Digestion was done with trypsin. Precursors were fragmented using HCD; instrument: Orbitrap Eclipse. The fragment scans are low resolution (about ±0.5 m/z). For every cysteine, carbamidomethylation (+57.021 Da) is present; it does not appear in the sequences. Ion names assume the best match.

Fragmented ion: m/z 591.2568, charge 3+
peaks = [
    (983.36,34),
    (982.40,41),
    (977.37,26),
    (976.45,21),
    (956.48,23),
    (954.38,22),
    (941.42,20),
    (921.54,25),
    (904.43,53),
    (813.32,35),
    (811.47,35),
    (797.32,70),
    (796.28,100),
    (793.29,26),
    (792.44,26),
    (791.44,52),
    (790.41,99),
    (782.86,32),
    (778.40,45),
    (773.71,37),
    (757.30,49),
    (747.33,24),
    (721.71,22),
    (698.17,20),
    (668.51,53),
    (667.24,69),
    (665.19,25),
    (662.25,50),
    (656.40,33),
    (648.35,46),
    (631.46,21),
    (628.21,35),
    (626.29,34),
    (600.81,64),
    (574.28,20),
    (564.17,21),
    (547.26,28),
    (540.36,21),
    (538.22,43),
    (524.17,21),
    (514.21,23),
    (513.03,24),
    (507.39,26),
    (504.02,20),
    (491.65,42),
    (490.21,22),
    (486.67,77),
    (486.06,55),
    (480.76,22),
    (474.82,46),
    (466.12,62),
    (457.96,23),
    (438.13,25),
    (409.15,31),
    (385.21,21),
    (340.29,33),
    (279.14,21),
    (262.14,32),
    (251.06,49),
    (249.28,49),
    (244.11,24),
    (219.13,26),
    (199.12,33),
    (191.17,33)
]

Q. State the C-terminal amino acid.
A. Lysine, i.e. K.

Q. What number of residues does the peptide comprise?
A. It contains 14 residues.

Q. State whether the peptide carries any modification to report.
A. No, there is none to report.

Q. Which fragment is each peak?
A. y2 262.14, y3 409.15, y4 538.22, y5 667.24, y6 796.28, y7 982.40, y7^2+ 491.65, b5 547.26, b6 662.25, b7 790.41, b8 976.45, b13^2+ 813.32, b3-H2O or y2-H2O 244.11, b7 isotope 791.44

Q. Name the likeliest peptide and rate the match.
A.
- GGFREDQWEEEFDK: confident, 99%

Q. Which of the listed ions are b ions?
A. b5, b6, b7, b8 and b13.